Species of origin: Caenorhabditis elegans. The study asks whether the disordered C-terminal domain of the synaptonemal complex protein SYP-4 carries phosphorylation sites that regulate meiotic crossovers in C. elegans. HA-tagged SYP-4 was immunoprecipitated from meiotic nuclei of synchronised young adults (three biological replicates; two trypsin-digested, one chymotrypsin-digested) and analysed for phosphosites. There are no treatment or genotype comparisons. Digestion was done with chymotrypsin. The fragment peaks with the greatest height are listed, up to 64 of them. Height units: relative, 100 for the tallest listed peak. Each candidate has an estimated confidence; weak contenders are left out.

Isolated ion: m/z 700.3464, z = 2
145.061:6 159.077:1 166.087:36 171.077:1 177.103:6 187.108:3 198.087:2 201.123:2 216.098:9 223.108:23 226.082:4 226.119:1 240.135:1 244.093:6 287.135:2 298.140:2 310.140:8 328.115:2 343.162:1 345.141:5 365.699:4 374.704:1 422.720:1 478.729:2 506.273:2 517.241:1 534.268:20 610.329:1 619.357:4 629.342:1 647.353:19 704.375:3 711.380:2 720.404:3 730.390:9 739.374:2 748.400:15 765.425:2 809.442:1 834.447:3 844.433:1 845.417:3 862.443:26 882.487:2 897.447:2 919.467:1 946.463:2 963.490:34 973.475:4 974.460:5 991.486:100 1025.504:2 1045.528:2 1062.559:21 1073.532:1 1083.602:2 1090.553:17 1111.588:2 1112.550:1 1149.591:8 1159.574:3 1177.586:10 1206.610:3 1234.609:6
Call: RFTEITNEVSGF
Conf.: confident, 99%
Modified residues: none; Formula: C62H94N16O21; Precursor mass error: +0.2 ppm; Explained intensity: 90%; Cleavages seen: 8 of 11; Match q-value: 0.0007; Protein match: Elongation factor 1-alpha (eef-1A.1, P53013); Neutral mass: 1398.678 Da; Specificity: one end was not made by the enzyme; Residues whose order the peaks leave open: R1-E4
Matched peaks: 166.09 = y1+, 223.11 = y2+, 310.14 = y3+, 534.27 = b4+, 647.35 = b5+, 748.40 = b6+, 374.70 = b6++, 862.44 = b7+, 991.49 = b8+, 1090.55 = b9+, 1177.59 = b10+, 1234.61 = b11+, 517.24 = b4-NH3+, 629.34 = b5-H2O+, 730.39 = b6-H2O+, 365.70 = b6-H2O++, 844.43 = b7-H2O+, 845.42 = b7-NH3+, 422.72 = b7-H2O++, 973.48 = b8-H2O+, 974.46 = b8-NH3+, 1073.53 = b9-NH3+, 1159.57 = b10-H2O+, 506.27 = a4+, 619.36 = a5+, 720.40 = a6+, 834.45 = a7+, 963.49 = a8+, 1062.56 = a9+, 1149.59 = a10+, 1206.61 = a11+, 145.06 = int SG, 187.11 = int VS, 198.09 = int TN-H2O, 216.10 = int TN, 226.08 = int NE-H2O, 244.09 = int NE, 343.16 = int NEV, 345.14 = int TNE